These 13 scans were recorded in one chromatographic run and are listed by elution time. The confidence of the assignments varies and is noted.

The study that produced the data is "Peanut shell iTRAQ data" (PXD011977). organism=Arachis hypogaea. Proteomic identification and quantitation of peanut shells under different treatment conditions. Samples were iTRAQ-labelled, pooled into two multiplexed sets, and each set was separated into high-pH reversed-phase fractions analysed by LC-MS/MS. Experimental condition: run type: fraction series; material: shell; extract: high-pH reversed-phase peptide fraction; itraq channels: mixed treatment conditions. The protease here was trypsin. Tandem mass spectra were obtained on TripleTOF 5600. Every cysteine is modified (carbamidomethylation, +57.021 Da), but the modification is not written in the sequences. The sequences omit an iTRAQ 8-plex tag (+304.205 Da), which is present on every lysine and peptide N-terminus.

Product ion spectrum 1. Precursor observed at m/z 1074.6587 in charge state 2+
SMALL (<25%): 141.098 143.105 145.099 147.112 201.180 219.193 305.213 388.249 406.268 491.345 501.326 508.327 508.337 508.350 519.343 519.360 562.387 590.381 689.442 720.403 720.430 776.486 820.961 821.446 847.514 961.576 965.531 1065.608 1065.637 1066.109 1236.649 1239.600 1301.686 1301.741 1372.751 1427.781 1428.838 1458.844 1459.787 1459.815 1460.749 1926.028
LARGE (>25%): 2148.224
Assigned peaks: 776.486 is y4+; 847.514 is y5+; 1428.838 is y10+; 406.268 is b1+; 519.343 is b2+; 720.430 is b5+; 961.576 is b7+; 1301.741 is b10+; 501.326 is b2-H2O+; 491.345 is a2+; 1065.637 is precursor-H2O++; 1066.109 is precursor-NH3++; 305.213 is tag ion
First choice: TLSGGLQSPRAEVPK (90%)
Backbone bonds with an ion: 6 of 14
From protein: IQ domain-containing protein (Ahy_A02g005598, A0A445E7C0)
Protein positions: 401-415
Species: Arachis hypogaea

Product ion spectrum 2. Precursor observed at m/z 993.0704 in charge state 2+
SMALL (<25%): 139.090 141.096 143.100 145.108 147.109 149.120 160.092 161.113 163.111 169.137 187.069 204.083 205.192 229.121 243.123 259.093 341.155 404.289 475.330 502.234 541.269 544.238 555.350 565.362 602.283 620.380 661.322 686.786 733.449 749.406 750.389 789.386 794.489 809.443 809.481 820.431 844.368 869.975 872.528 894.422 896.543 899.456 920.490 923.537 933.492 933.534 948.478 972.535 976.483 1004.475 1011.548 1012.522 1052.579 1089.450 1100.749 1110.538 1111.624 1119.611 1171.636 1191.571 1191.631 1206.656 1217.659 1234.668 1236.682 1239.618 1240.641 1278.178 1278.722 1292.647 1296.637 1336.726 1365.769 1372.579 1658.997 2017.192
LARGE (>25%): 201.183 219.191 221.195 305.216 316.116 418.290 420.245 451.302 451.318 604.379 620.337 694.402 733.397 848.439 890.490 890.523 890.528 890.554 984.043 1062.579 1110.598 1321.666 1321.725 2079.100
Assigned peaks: 451.318 is y1+; 794.489 is y4+; 923.537 is y5+; 1052.579 is y6+; 1236.682 is y8+; 418.290 is b1+; 749.406 is b4+; 820.431 is b5+; 933.534 is b6+; 1062.579 is b7+; 1292.647 is b9+; 984.043 is precursor-H2O++
First choice: LSDEAIEETLEK (99%)
Backbone bonds with an ion: 8 of 11

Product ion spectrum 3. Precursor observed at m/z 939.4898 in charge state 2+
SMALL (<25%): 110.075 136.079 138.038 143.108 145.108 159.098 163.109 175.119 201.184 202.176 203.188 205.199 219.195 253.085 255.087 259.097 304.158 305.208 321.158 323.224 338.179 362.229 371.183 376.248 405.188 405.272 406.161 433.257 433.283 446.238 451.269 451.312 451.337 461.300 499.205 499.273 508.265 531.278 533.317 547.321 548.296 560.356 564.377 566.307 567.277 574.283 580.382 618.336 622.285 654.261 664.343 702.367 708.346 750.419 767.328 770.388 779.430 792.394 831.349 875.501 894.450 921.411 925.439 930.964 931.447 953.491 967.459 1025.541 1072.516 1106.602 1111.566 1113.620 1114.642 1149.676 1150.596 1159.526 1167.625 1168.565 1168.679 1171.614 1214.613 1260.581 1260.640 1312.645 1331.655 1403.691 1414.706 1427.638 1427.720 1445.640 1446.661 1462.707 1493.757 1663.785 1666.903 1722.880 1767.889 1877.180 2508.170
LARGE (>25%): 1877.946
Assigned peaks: 175.119 is y1+; 338.179 is y2+; 451.269 is y3+; 925.439 is y7+; 1072.516 is y8+; 1159.526 is y9+; 1260.581 is y10+; 1331.655 is y11+; 547.321 is b2+; 953.491 is b6+; 1312.645 is b9+; 321.158 is y2-NH3+; 433.257 is y3-H2O+; 622.285 is y10-NH3++; 1427.638 is y12-H2O+; 702.367 is b4-NH3+; 405.272 is a1+; 930.964 is precursor-NH3++
First choice: QNATSFLMDDIYR (90%)
Backbone bonds with an ion: 9 of 12
From protein: Pyrophosphate--fructose 6-phosphate 1-phosphotransferase subunit alpha (PFP-ALPHA, A0A445B0R4)
Protein positions: 587-599
Species: Arachis hypogaea

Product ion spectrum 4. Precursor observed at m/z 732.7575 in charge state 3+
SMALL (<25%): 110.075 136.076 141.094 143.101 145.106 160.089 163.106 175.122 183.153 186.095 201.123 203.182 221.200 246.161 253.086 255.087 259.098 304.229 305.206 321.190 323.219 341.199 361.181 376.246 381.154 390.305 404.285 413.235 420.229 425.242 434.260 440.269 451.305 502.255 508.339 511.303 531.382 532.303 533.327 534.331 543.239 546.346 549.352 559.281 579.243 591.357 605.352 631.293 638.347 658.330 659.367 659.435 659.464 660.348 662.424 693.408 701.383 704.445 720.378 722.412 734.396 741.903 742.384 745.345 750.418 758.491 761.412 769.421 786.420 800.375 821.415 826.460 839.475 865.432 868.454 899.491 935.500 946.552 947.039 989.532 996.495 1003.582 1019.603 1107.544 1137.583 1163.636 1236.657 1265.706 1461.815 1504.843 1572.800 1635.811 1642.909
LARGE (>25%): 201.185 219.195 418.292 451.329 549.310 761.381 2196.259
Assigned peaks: 549.310 is y4+; 761.381 is y6+; 769.421 is y10++; 418.292 is b1+; 546.346 is b2+; 659.435 is b3+; 758.491 is b4+; 1003.582 is b6+; 2196.259 is precursor+
First choice: LQLVNMKPDFLNR (90%)
Backbone bonds with an ion: 7 of 12

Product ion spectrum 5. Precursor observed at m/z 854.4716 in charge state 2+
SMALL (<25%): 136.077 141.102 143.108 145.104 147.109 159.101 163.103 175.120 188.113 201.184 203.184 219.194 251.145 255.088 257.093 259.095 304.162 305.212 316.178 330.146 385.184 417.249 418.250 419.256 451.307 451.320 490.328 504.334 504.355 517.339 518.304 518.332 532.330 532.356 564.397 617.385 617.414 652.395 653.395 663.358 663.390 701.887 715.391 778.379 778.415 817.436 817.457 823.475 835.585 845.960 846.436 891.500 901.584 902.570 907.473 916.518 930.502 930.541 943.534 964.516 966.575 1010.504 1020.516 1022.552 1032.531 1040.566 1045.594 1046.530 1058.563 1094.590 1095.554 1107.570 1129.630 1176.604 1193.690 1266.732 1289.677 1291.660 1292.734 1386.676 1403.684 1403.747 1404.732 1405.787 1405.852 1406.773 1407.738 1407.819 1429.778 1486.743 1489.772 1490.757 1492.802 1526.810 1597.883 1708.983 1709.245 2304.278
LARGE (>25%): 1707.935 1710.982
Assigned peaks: 175.120 is y1+; 304.162 is y2+; 417.249 is y3+; 817.436 is y7+; 930.541 is y8+; 1176.604 is y10+; 1289.677 is y11+; 419.256 is b1+; 532.330 is b2+; 663.390 is b3+; 778.415 is b4+; 891.500 is b5+; 930.502 is b6-H2O+; 1032.531 is b7-NH3+; 504.355 is a2+; 845.960 is precursor-NH3++; 1707.935 is precursor+; 305.212 is tag ion
First choice: NLMDLGTLELER (90%)
Backbone bonds with an ion: 8 of 11

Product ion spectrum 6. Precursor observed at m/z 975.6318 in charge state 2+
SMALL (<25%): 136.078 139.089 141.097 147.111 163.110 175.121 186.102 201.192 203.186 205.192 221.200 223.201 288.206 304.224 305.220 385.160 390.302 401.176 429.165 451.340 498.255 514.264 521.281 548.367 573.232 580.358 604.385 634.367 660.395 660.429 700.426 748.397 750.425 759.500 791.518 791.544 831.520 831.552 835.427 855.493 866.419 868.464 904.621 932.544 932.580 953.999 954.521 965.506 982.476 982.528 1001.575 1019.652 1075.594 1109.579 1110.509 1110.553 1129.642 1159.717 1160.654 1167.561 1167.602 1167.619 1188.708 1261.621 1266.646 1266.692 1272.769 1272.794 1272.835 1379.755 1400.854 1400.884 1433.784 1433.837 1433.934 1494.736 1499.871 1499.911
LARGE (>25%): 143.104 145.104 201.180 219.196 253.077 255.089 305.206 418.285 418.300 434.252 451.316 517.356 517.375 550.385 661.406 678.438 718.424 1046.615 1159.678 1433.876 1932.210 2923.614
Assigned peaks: 451.316 is y1+; 550.385 is y2+; 678.438 is y3+; 791.518 is y4+; 904.621 is y5+; 1433.876 is y10+; 418.300 is b1+; 517.356 is b2+; 831.520 is b5+; 932.580 is b6+; 1046.615 is b7+; 1159.717 is b8+; 1272.794 is b9+; 1400.854 is b10+; 1499.911 is b11+; 661.406 is y3-NH3+; 700.426 is b4-H2O+; 390.302 is a1+
First choice: LVSNLTNIIQVK (99%)
Backbone bonds with an ion: 9 of 11
From protein: XS domain-containing protein (Ahy_A03g011363, A0A445DQL1)
Protein positions: 256-267
Species: Arachis hypogaea

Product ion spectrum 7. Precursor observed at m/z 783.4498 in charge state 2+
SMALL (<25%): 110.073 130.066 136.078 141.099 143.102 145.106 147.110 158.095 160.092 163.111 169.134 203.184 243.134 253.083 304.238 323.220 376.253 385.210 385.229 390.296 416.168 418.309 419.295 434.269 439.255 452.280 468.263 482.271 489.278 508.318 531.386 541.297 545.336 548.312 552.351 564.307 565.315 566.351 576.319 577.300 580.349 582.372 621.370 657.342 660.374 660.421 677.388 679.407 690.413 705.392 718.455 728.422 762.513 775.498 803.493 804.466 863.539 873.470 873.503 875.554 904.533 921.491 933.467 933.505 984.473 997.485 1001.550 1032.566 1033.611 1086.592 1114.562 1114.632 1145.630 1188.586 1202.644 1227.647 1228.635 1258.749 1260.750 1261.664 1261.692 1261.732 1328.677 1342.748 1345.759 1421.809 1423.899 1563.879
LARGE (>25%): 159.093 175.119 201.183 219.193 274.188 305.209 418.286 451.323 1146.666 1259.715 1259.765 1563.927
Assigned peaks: 175.119 is y1+; 274.188 is y2+; 873.470 is y8+; 1001.550 is y9+; 1114.632 is y10+; 452.280 is b1+; 863.539 is b5+; 158.095 is y1-NH3+
First choice: FLQGLLSNDVR (90%)
Backbone bonds with an ion: 6 of 10
From protein: CAF17 C-terminal domain-containing protein (Ahy_B05g079077, A0A444Z8X5)
Protein positions: 60-70
Species: Arachis hypogaea

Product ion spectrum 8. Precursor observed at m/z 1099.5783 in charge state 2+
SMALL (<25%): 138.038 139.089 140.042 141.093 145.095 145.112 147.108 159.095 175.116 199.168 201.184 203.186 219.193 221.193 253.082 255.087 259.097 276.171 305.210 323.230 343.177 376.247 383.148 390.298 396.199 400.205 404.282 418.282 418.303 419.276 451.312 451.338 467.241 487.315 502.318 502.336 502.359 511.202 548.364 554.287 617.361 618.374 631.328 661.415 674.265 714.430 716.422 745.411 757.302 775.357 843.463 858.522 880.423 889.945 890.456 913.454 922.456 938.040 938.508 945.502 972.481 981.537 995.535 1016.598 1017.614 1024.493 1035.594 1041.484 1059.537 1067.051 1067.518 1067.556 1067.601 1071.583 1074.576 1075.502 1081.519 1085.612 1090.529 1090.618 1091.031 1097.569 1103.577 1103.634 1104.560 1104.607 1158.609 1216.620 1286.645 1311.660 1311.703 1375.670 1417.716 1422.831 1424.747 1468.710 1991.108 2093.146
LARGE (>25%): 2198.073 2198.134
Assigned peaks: 175.116 is y1+; 714.430 is y6+; 843.463 is y7+; 1071.583 is y9+; 1158.609 is y10+; 1286.645 is y11+; 1417.716 is y12+; 418.303 is b1+; 390.298 is a1+; 1067.556 is precursor-CH4SO++; 1091.031 is precursor-NH3++; 305.210 is tag ion
First choice: LM(+15.99)ESMQSVEEQVQALR (70%) / LMESM(+15.99)QSVEEQVQALR (20%)
The doubt is over which residue is modified.

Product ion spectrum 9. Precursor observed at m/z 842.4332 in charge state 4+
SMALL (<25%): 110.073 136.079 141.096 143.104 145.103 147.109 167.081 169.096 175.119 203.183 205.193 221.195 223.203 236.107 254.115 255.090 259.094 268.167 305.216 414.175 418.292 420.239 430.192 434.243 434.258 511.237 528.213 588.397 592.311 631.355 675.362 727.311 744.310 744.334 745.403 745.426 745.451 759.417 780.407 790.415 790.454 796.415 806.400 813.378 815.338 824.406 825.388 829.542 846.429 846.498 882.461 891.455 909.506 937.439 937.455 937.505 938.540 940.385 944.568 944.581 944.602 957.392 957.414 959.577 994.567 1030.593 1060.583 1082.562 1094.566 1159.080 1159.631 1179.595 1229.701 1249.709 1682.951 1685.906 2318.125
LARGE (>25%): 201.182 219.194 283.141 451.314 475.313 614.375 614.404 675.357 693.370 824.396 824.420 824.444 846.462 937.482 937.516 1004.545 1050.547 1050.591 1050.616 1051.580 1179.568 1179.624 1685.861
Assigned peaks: 451.314 is y1+; 614.375 is y2+; 745.426 is y3+; 846.462 is y4+; 1030.593 is y6+; 1229.701 is y8+; 1159.080 is y19++; 434.258 is b1+; 693.370 is b4+; 824.406 is b5+; 937.505 is b6+; 1050.591 is b7+; 675.362 is b4-H2O+; 806.400 is b5-H2O+; 796.415 is a5+; 909.506 is a6+; 136.079 is Imm-Y; 305.216 is tag ion
First choice: EGTTMLLPSSASNPANMMAQALTMYK (90%)
Backbone bonds with an ion: 11 of 25

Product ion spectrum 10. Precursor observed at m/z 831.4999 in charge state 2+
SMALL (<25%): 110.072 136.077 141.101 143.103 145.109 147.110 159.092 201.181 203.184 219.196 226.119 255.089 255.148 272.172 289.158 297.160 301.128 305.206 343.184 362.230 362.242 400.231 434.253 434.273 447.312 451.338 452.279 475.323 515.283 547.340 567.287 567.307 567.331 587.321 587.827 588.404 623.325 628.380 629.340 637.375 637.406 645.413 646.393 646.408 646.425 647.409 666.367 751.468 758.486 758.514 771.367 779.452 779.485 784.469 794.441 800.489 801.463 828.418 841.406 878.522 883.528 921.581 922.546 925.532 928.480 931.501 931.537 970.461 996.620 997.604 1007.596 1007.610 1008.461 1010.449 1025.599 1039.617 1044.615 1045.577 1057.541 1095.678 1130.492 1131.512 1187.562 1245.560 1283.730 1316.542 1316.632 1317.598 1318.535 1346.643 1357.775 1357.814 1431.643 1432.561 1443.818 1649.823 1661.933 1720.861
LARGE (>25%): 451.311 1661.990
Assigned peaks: 451.311 is y1+; 637.406 is y2+; 784.469 is y3+; 883.528 is y4+; 996.620 is y5+; 1095.678 is y6+; 452.279 is b1+; 567.307 is b2+; 666.367 is b3+; 779.452 is b4+; 878.522 is b5+; 1025.599 is b6+; 1007.596 is b6-H2O+; 159.092 is Imm-W
First choice: FDVLVFWK (99%)
Backbone bonds with an ion: 7 of 7
Likely interfering peptide: EIVPGMIVTGMEVAEIDGAPR (3+, m/z 830.11): 272.172 is y2+; 400.231 is y4+; 547.340 is b2+; 646.408 is b3+; 828.418 is y8+; 1187.562 is y11+

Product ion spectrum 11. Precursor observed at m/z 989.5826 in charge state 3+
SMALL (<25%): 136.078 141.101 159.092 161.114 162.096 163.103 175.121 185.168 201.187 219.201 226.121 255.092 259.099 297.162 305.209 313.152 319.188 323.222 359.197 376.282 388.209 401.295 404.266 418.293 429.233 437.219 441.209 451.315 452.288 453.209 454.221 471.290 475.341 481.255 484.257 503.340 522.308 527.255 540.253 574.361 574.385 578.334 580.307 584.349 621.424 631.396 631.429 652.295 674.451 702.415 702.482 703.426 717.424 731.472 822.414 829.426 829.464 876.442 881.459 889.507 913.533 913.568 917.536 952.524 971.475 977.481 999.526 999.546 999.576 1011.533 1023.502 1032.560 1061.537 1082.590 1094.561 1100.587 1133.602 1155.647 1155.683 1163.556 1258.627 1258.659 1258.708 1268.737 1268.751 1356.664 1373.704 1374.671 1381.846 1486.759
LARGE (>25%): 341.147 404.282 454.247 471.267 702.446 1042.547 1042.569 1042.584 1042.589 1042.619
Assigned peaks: 175.121 is y1+; 471.267 is y4+; 584.349 is y5+; 829.426 is y7+; 999.546 is y9+; 1100.587 is y10+; 1258.659 is y12+; 1373.704 is y13+; 1486.759 is y14+; 404.282 is b1+; 503.340 is b2+; 574.385 is b3+; 631.396 is b4+; 702.446 is b5+; 913.533 is b7+; 1042.584 is b8+; 1155.683 is b9+; 1268.751 is b10+; 1381.846 is b11+; 454.247 is y4-NH3+; 1082.590 is y10-H2O+; 1356.664 is y13-NH3+; 376.282 is a1+; 674.451 is a5+; 226.121 is internal-GAP; 341.147 is internal-PNE
First choice: VVAGAPNEILLVLDGTTGLNMLPQAR (99%)
Backbone bonds with an ion: 19 of 25

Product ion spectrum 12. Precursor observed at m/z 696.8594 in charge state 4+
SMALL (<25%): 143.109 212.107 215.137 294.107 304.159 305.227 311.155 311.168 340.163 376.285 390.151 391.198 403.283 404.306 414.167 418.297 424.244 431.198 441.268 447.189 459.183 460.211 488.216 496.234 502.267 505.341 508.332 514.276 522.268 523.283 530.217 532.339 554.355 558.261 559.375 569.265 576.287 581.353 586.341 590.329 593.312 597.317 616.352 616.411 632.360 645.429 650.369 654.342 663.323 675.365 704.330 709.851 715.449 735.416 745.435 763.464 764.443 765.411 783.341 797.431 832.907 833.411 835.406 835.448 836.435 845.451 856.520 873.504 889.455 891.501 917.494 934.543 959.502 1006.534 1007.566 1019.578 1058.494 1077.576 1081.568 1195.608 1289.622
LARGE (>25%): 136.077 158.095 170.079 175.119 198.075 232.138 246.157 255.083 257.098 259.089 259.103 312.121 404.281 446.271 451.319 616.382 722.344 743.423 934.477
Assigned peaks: 175.119 is y1+; 446.271 is y4+; 616.382 is y6+; 891.501 is y8+; 1006.534 is y9+; 1077.576 is y10+; 404.281 is b1+; 743.423 is b4+; 856.520 is b5+; 1019.578 is b6+; 158.095 is y1-NH3+; 745.435 is y7-H2O+; 873.504 is y8-H2O+; 376.285 is a1+; 340.163 is internal-PNQ; 136.077 is Imm-Y
First choice: VPNQLYLTMDDLADQFGIGTLR (90%)
Backbone bonds with an ion: 10 of 21
From protein: Sulfite reductase [ferredoxin], chloroplastic (Ahy_B03g067018, A0A445A5G2)
Protein positions: 137-158
Species: Arachis hypogaea

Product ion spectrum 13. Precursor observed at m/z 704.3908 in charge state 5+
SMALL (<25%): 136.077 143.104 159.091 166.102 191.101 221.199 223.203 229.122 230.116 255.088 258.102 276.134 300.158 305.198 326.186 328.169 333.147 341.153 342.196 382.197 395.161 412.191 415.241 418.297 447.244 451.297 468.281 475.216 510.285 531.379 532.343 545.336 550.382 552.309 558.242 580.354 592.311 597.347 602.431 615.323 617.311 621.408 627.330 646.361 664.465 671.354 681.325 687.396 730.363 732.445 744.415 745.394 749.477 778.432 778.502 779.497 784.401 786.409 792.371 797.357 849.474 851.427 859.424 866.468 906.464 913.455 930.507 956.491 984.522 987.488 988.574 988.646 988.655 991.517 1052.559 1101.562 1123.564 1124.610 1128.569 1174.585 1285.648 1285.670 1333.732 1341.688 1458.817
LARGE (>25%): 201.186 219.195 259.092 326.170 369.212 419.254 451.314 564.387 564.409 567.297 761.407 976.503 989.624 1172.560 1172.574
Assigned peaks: 451.314 is y1+; 564.409 is y2+; 778.502 is y4+; 988.646 is y6+; 545.336 is y7++; 419.254 is b1+; 532.343 is b2+; 761.407 is b4+; 987.488 is b6+; 1101.562 is b7+; 1172.574 is b8+; 1285.670 is b9+; 276.134 is internal-GAF; 300.158 is internal-TTP; 326.170 is internal-PLD
First choice: NLNDPENAIIGAFAGALTGAITTPLDVIK (90%)
Backbone bonds with an ion: 12 of 28